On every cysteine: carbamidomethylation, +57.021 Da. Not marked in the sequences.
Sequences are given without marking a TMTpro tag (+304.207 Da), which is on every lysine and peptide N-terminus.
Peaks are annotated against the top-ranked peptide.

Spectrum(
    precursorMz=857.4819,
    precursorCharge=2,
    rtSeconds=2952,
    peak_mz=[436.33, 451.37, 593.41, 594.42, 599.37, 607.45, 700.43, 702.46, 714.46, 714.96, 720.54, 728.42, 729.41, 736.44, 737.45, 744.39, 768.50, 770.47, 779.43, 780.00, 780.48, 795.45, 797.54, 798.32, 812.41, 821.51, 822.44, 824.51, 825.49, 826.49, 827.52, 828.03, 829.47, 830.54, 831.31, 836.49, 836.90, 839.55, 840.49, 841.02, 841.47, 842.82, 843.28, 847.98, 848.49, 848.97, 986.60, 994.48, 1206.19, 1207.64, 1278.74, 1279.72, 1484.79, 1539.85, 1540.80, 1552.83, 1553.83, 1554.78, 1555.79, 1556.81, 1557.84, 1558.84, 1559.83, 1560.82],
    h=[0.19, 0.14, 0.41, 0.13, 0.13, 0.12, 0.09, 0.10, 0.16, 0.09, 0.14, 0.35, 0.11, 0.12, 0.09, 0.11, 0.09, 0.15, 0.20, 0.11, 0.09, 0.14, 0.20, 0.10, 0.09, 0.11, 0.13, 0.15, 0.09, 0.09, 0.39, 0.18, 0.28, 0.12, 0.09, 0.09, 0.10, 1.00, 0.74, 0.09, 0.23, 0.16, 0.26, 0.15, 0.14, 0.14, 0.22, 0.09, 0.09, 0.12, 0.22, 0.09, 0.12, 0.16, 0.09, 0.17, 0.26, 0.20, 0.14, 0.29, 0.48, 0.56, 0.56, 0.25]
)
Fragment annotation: 728.42 = b3 | 829.47 = a4 | 1278.74 = y7 | 986.60 = y5 | 436.33 = b1 | 1539.85 = b7 | 848.49 = p-18(2+) | 720.54 = y3 | 599.37 = b2 | 607.45 = y2 | 729.41 = b3 M+1 | 702.46 = y3-18 | 994.48 = b5 | 1540.80 = b7 M+1 | 700.43 = a3 | 1279.72 = y7 M+1
Sequence: MYEEHLKR 98%
PTMs: only the fixed ones
Formula: C64[13C]14H126N16[15N]4O20S
Precursor mass error: -2.1 ppm
Bonds covered: 6 of 7
Protein: Enhancer of rudimentary homolog (ERH, P84090)
Species: Homo sapiens
Neutral mass: 1712.949 Da
Order not shown by the fragments: E4-H5

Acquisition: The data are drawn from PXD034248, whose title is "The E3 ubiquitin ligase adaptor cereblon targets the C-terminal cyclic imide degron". In terms of species, the sample is from Homo sapiens. Protease: trypsin. How were the ions fragmented? By CID. Fragments were measured at unit resolution, so match them within 0.5 m/z.